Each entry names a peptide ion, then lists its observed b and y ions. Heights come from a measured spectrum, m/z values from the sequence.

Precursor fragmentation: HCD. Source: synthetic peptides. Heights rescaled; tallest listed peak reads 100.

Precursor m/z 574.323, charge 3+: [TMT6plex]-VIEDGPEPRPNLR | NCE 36
-----
(175.119 : 9) [y(1)]
(329.239 : 8) [b(1)]
(376.730 : 52) [y(6)++]
(442.323 : 7) [b(2)]
(489.778 : 2) [y(8)++]
(499.299 : 8) [y(4)]
(518.288 : 100) [y(9)++]
(571.365 : 7) [b(3)]
(575.802 : 4) [y(10)++]
(611.835 : 1) [b(9)++]
(640.323 : 1) [y(11)++]
(686.392 : 41) [b(4)]
(696.865 : 4) [y(12)++]
(717.383 : 3) [b(11)++]
(743.414 : 13) [b(5)]
(752.453 : 2) [y(6)]
(773.925 : 3) [b(12)++]
(969.509 : 9) [b(7)]
-----

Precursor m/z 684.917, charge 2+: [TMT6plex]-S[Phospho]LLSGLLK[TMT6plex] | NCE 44
-----
(376.276 : 100) [y(1)]
(397.169 : 30) [b(1)]
(430.294 : 26) [y(6)++]
(489.360 : 46) [y(2)]
(510.253 : 3) [b(2)]
(602.444 : 12) [y(3)]
(623.337 : 4) [b(3)]
(659.465 : 28) [y(4)]
(746.497 : 44) [y(5)]
(859.581 : 18) [y(6)]
(880.474 : 2) [b(6)]
(972.665 : 9) [y(7)]
-----

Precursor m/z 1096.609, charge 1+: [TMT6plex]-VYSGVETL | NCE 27
-----
(233.150 : 1) [y(2)]
(329.239 : 66) [b(1)]
(362.192 : 2) [y(3)]
(492.302 : 61) [b(2)]
(579.334 : 43) [b(3)]
(605.314 : 1) [y(6)]
(636.355 : 41) [b(4)]
(735.424 : 86) [b(5)]
(768.377 : 12) [y(7)]
(864.466 : 100) [b(6)]
(965.514 : 61) [b(7)]
-----

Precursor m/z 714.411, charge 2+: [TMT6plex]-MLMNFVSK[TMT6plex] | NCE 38
-----
(361.211 : 100) [b(1)]
(376.276 : 39) [y(1)]
(463.308 : 62) [y(2)]
(474.295 : 62) [b(2)]
(562.376 : 26) [y(3)]
(605.335 : 28) [b(3)]
(709.445 : 18) [y(4)]
(719.378 : 34) [b(4)]
(823.488 : 19) [y(5)]
(866.447 : 25) [b(5)]
(954.528 : 17) [y(6)]
(965.515 : 16) [b(6)]
(1052.547 : 5) [b(7)]
(1067.612 : 14) [y(7)]
-----

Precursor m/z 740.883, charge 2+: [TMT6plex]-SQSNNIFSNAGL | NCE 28
-----
(132.102 : 6) [y(1)]
(189.123 : 6) [y(2)]
(260.160 : 12) [y(3)]
(374.203 : 8) [y(4)]
(445.261 : 4) [b(2)]
(461.235 : 10) [y(5)]
(532.293 : 2) [b(3)]
(608.304 : 10) [y(6)]
(646.336 : 15) [b(4)]
(760.379 : 48) [b(5)]
(873.463 : 100) [b(6)]
(1020.531 : 54) [b(7)]
(1107.563 : 21) [b(8)]
(1221.606 : 10) [b(9)]
-----